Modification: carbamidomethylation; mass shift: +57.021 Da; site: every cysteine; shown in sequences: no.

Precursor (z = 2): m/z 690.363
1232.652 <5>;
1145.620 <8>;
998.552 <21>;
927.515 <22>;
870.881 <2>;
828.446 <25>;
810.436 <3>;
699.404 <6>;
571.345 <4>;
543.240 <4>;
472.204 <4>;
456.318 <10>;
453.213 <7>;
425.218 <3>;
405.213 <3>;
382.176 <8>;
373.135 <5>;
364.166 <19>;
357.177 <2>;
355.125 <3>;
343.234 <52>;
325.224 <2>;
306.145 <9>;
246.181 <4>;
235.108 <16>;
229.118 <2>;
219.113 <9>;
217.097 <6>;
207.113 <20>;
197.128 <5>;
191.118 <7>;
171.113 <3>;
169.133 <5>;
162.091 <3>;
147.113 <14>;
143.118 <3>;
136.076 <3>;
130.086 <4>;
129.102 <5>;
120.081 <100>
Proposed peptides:
  FSFAVEQDIPVK [99%]
Calculated monoisotopic mass: 1378.7133 Da | Intensity explained: 97% | Cleavages seen: 11 of 11 | Neutral mass: 1378.711 Da | Termini: one end was not made by the enzyme
What each peak is: 120.081 (F immonium); 129.102 (y1-H2O); 130.086 (y1-NH3); 143.118 (AV-CO internal); 147.113 (y1); 169.133 (PV-CO internal); 171.113 (AV internal); 191.118 (FA-CO internal); 197.128 (PV internal); 207.113 (a2); 217.097 (b2-H2O); 219.113 (FA internal); 229.118 (VE internal); 235.108 (b2); 246.181 (y2); 306.145 (SFA internal); 325.224 (y3-H2O); 343.234 (y3); 355.125 (EQD-H2O internal); 357.177 (VEQ internal); 364.166 (b3-H2O); 373.135 (EQD internal); 382.176 (b3); 405.213 (SFAV internal); 425.218 (a4); 453.213 (b4); 456.318 (y4); 472.204 (VEQD internal); 571.345 (y5); 699.404 (y6); 810.436 (y7-H2O); 828.446 (y7); 927.515 (y8); 998.552 (y9); 1145.620 (y10); 1232.652 (y11)

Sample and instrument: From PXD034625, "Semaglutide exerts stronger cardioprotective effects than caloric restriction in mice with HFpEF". The material is from Mus musculus. The digest was prepared with trypsin. The spectra were recorded with HCD fragmentation.